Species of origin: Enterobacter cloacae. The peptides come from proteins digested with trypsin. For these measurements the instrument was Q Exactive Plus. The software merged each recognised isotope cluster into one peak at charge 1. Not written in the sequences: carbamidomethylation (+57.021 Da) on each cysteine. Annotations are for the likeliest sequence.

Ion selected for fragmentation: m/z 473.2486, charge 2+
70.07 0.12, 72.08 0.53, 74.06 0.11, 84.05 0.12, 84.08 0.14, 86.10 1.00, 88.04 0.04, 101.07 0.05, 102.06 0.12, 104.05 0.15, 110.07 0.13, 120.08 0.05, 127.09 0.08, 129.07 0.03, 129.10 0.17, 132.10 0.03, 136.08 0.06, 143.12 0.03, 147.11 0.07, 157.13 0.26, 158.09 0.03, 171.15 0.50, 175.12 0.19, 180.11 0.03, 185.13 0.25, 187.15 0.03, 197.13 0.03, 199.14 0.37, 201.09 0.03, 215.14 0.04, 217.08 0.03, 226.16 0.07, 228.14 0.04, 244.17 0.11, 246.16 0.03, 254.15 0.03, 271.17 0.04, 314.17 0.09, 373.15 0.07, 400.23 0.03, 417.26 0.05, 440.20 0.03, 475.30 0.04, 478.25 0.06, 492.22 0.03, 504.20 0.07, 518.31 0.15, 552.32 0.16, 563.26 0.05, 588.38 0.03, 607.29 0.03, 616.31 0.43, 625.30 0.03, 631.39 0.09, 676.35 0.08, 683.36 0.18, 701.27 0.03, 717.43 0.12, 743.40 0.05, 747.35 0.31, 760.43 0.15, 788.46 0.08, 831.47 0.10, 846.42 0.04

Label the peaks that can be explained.
ion	m/z
y1	147.11
y2	244.17
y6	616.31
y7	747.35
y8	846.42
b2	199.14
y1-H2O	129.10
y2-H2O	226.16
y6-CH4SO	552.32
y7-CH4SO	683.36
a2	171.15
PM[+15.9949]GA internal	373.15
imm. P	70.07
imm. V	72.08
imm. K-NH3	84.08
imm. M	104.05

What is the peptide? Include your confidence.
1. VVMPM[+15.9949]GAPK, probability 99%

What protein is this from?
L-threonine dehydratase catabolic TdcB (tdcB, A0A427KR80), residues 103 to 111; number of other genes with the same peptide: 6.

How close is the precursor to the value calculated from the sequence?
The calculated m/z is 473.2484, so the error is +0.3 ppm.

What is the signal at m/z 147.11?
Assignment for m/z 147.11: y1, i.e. the last residue (K), charge 1+.

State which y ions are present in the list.
y1, y2, y6, y7 and y8.